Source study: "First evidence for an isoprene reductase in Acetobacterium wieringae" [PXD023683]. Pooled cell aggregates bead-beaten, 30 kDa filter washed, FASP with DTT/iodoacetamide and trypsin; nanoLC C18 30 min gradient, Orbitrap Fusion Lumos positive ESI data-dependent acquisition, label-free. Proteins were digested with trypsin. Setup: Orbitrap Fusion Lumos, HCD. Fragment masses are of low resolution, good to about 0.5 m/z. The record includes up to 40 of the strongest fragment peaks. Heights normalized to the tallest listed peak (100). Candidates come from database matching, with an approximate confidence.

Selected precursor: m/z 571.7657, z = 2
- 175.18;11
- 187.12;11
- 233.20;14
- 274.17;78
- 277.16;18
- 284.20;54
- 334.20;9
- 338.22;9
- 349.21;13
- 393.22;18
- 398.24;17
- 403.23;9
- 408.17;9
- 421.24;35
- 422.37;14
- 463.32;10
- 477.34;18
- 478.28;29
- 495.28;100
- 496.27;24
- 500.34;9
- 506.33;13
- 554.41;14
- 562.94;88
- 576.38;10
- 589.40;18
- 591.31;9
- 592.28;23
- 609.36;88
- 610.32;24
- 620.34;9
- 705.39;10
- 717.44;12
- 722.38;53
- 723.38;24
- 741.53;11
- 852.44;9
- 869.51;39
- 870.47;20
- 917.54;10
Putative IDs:
#1 SGEFINPNHQ [very strong, 99%]
Modified residues: none
Calculated mass: 1141.5152 Da
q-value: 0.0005
Peak identities: 284.20 is y2, 398.24 is y3, 495.28 is y4, 609.36 is y5, 722.38 is y6, 869.51 is y7, 274.17 is b3, 421.24 is b4, 477.34 is y4-H2O, 478.28 is y4-NH3, 592.28 is y5-NH3, 705.39 is y6-NH3, 852.44 is y7-NH3, 403.23 is b4-H2O, 393.22 is a4, 506.33 is a5, 620.34 is a6, 717.44 is a7, 562.94 is p-H2O++, 422.37 is b4 isotope, 496.27 is y4 isotope, 610.32 is y5 isotope, 723.38 is y6 isotope, 870.47 is y7 isotope